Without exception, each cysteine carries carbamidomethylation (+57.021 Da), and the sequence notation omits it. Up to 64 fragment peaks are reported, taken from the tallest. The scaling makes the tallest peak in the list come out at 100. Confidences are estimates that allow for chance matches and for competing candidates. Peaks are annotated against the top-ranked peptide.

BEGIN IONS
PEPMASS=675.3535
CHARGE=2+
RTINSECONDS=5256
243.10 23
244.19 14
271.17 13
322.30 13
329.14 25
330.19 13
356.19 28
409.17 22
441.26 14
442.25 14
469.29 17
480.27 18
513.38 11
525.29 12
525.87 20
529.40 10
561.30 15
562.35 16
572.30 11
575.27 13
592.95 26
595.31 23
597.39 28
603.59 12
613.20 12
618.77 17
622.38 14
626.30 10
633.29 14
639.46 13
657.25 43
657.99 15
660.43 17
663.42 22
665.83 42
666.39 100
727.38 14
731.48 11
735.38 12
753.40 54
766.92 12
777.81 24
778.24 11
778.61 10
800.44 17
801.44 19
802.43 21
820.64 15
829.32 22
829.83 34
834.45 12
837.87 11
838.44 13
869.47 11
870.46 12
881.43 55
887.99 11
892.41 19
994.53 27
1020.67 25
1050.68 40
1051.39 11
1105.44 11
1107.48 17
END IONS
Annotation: 243.10 = b2, 322.30 = y2, 356.19 = b3, 409.17 = y3, 441.26 = y8++ or a4, 469.29 = b4, 480.27 = y4, 595.31 = y5, 597.39 = b5, 735.38 = y7-H2O, 753.40 = y7, 870.46 = b8, 881.43 = y8, 994.53 = y9, 1107.48 = y10
Call: LELLQSADASFR [0.99]
Mods: none
Molecular formula: C59H96N16O20
Precursor mass error: -4.6 ppm
Matched intensity: 28%
Source protein: Uncharacterized protein (AB1Y20_003520, A0AB34J781)
Taxon: Prymnesium parvum
Measured neutral mass: 1348.692 Da
Order not fixed by the main ion series: L1-E2, S6-A7, F11-R12

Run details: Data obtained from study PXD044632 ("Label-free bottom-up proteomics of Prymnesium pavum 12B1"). The specimen is from Prymnesium parvum. Conditions of this sample: strain: 12B1; material: lyophilized cell pellet; extract: tryptic peptides (urea/SDS lysate). Proteolysis was carried out with trypsin. Mass spectrometer Orbitrap Fusion, fragmentation CID. The fragment scans are low resolution (about ±0.5 m/z).